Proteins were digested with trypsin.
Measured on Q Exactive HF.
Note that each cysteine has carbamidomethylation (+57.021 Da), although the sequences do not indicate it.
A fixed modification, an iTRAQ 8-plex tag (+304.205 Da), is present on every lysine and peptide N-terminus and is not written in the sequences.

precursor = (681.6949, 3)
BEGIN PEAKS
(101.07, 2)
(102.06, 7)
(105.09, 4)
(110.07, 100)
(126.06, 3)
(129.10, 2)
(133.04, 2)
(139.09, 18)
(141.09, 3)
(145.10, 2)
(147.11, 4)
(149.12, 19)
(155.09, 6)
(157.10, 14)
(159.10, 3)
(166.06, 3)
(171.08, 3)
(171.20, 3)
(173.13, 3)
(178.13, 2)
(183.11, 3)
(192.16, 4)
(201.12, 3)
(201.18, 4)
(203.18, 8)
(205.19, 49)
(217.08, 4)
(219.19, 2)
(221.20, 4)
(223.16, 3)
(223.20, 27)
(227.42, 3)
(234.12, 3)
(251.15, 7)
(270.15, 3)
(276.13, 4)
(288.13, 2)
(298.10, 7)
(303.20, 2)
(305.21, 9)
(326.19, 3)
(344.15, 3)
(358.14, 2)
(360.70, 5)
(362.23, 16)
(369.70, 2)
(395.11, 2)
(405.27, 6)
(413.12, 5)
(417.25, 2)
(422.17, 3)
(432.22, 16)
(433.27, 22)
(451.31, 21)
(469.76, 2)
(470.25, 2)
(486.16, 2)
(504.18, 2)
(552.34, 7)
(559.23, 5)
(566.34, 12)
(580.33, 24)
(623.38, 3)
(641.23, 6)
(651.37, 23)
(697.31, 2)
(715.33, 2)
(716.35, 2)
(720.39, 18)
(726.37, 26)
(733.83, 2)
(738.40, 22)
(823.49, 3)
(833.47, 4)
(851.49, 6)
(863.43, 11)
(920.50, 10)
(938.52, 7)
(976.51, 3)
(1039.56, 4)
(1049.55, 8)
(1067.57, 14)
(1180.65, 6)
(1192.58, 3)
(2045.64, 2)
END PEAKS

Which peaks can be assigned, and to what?
451.31 y1 +K | 566.34 y2 +D | 726.37 y3 +C | 863.43 y4 +H | 432.22 y4²⁺ | 976.51 y5 +L | 1192.58 y7 +SE | 362.23 b1 +G | 433.27 b2 +A | 580.33 b3 +F | 651.37 b4 +A | 738.40 b5 +S | 851.49 b6 +L | 938.52 b7 +S | 1067.57 b8 +E | 1180.65 b9 +L | 720.39 b5-H2O | 833.47 b6-H2O | 920.50 b7-H2O | 1049.55 b8-H2O | 405.27 a2 | 552.34 a3 | 623.38 a4 | 823.49 a6 | 1039.56 a8 | 217.08 internal SE | 102.06 immonium E | 110.07 immonium H | 133.04 immonium C(cam)

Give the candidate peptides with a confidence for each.
* GAFASLSELHCDK | 99%

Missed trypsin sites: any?
No.

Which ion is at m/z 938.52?
That's b7 at m/z 938.52, in other words the first 7 residues (GAFASLS), charge 1+.

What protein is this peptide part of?
Hemoglobin fetal subunit beta (P02082), residues 82 to 94 (other genes whose proteins hold it: 5).